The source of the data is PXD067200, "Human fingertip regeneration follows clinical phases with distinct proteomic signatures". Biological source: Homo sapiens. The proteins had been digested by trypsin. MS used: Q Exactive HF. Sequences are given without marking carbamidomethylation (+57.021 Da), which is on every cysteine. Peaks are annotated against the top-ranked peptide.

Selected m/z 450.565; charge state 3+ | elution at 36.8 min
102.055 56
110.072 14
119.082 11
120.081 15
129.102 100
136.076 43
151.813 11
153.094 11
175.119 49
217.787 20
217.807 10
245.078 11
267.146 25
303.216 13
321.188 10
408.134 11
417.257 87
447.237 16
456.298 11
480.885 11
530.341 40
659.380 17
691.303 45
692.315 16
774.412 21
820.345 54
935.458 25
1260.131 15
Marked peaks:
ion	m/z
y1 +R	175.119
y2 +K	303.216
y3 +N	417.257
y4 +I	530.341
y5 +E	659.380
y6 +D	774.412
b3 +(fo)-VRY	447.237
b5 +ED	691.303
b6 +E	820.345
y5-H2O^2+	321.188
b2-NH3	267.146
int(ED)	245.078
imm(E)	102.055
imm(Y)	136.076
Peptide matches:
* (fo)-VRYEDEINKR (0.90)
Modified residues: formylation on the N-terminus
Elemental formula: C57H92N18O20
Theoretical neutral mass: 1348.6735 Da
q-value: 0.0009
Protein: Keratin, type II cytoskeletal 75 (KRT75, O95678)
Position in protein: 237-246